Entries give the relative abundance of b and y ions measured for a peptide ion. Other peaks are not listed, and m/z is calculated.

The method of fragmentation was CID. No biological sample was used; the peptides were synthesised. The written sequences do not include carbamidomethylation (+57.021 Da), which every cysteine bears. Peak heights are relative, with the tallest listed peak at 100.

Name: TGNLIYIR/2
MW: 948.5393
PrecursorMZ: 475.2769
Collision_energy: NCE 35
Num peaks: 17
159.0764 5 b2
175.1190 8 y1
273.1194 25 b3
282.6788 1 y4++
288.2030 12 y2
339.2209 1 y5++
386.2034 41 b4
396.2423 11 y6++
424.7531 1 y7++
451.2664 95 y3
499.2875 27 b5
564.3504 100 y4
662.3508 5 b6
677.4344 29 y5
775.4349 5 b7
791.4774 16 y6
848.4988 2 y7

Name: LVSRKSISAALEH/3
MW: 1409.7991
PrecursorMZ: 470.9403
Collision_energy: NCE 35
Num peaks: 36
143.0633 1 y2++
156.0768 23 y1
213.1598 10 b2
235.1239 1 y4++
285.1194 6 y2
292.6976 3 b5++
300.1918 3 b3
314.1585 2 y6++
336.2136 6 b6++
370.7005 4 y7++
392.7556 13 b7++
398.2034 15 y3
414.2165 12 y8++
436.2716 9 b8++
456.2929 13 b4
469.2405 1 y4
471.7902 1 b9++
478.2640 1 y9++
507.3087 12 b10++
540.2776 18 y5
556.3146 4 y10++
563.8508 7 b11++
584.3879 16 b5
599.8306 100 y11++
627.3097 31 y6
628.3721 36 b12++
649.3647 27 y12++
671.4199 6 b6
740.3937 4 y7
784.5040 4 b7
827.4258 2 y8
871.5359 1 b8
942.5731 1 b9
955.5208 1 y9
1013.6102 1 b10
1126.6942 1 b11

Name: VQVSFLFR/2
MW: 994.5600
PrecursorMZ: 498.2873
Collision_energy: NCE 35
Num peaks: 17
175.1190 1 y1
228.1343 45 b2
291.6736 1 y4++
322.1874 6 y2
327.2027 15 b3
335.1896 1 y5++
384.7238 1 y6++
414.2347 3 b4
435.2714 5 y3
448.7531 8 y7++
561.3031 2 b5
582.3398 7 y4
669.3719 43 y5
674.3872 2 b6
768.4403 100 y6
821.4556 2 b7
896.4988 1 y7

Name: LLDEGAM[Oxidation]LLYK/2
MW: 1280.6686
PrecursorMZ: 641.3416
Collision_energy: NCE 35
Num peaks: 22
227.1754 19 b2
310.1761 28 y2
342.1935 15 y5++
342.2024 15 b3
406.2227 1 y7++
423.2602 12 y3
471.2449 14 b4
528.2575 15 y9++
528.2664 15 b5
536.3442 11 y4
584.7996 13 y10++
599.3035 4 b6
683.3796 13 y5
746.3389 6 b7
754.4167 12 y6
811.4382 50 y7
859.4230 8 b8
940.4808 22 y8
972.5070 23 b9
1055.5078 100 y9
1135.5704 12 b10
1168.5918 3 y10

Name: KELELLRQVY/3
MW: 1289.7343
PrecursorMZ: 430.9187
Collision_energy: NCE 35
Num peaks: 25
182.0812 13 y1
186.1181 1 b3++
250.6394 1 b4++
258.1448 1 b2
281.1496 1 y2
283.1583 1 y4++
307.1814 1 b5++
339.7003 1 y5++
363.7234 1 b6++
371.2289 1 b3
396.2423 1 y6++
409.2082 1 y3
441.7740 1 b7++
460.7636 1 y7++
500.2715 1 b4
505.8033 4 b8++
517.3057 1 y8++
555.3375 100 b9++
565.3093 2 y4
581.8270 1 y9++
613.3555 2 b5
678.3933 1 y5
726.4396 1 b6
791.4774 1 y6
882.5407 1 b7

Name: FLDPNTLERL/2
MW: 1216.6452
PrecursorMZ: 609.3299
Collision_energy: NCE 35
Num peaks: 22
261.1598 24 b2
288.2030 7 y2
316.1923 2 y5++
373.2138 3 y6++
376.1867 43 b3
417.2456 11 y3
421.7402 22 y7++
473.2395 3 b4
479.2536 29 y8++
530.3297 19 y4
535.7957 6 y9++
543.7825 73 b9++
587.2824 13 b5
631.3774 5 y5
688.3301 4 b6
745.4203 3 y6
801.4141 5 b7
842.4730 100 y7
930.4567 5 b8
957.5000 78 y8
1070.5841 2 y9
1086.5579 2 b9

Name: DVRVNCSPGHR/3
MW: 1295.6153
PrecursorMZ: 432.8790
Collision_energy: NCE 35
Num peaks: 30
156.5926 1 y2++
175.1190 3 y1
185.1033 1 y3++
186.1055 1 b3++
215.1026 2 b2
233.6297 14 y4++
235.6397 1 b4++
277.1457 2 y5++
292.6612 4 b5++
312.1779 2 y2
357.1610 7 y6++
369.1993 10 y3
371.2037 8 b3
372.6765 11 b6++
414.1825 2 y7++
416.1925 11 b7++
463.7167 1 y8++
464.7189 1 b8++
466.2521 100 y4
470.2722 2 b4
493.2296 1 b9++
541.7673 8 y9++
553.2841 9 y5
561.7591 2 b10++
584.3151 8 b5
713.3148 1 y6
744.3458 5 b6
827.3577 1 y7
831.3777 7 b7
985.4520 1 b9

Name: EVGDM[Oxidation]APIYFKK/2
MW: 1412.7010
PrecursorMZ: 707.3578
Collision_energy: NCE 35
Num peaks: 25
229.1183 1 b2
275.2078 1 y2
286.1397 1 b3
398.2418 1 y6++
401.1667 1 b4
422.2762 2 y3
507.2781 6 y8++
548.2021 1 b5
564.7916 2 y9++
585.3395 4 y4
593.3022 14 y10++
619.2392 2 b6
634.3050 2 b11++
642.8365 4 y11++
698.4236 100 y5
716.2920 1 b7
795.4763 6 y6
829.3760 1 b8
866.5134 4 y7
992.4393 1 b9
1013.5488 5 y8
1128.5758 1 y9
1139.5078 1 b10
1185.5973 1 y10
1267.6028 2 b11

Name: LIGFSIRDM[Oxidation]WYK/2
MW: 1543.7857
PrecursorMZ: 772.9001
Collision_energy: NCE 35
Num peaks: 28
227.1754 3 b2
284.1969 4 b3
310.1761 16 y2
394.2449 1 b7++
431.2653 1 b4
496.2554 10 y3
514.2551 6 y7++
518.2973 3 b5
525.2761 2 b9++
557.7711 3 y8++
618.3157 7 b10++
631.3054 10 y9++
631.3813 10 b6
643.2908 57 y4
659.8161 72 y10++
699.8474 11 b11++
716.3581 27 y11++
758.3178 13 y5
787.4825 11 b7
902.5094 100 b8
914.4189 15 y6
1027.5029 7 y7
1049.5448 17 b9
1114.5350 16 y8
1235.6241 32 b10
1261.6034 3 y9
1318.6249 27 y10
1398.6875 33 b11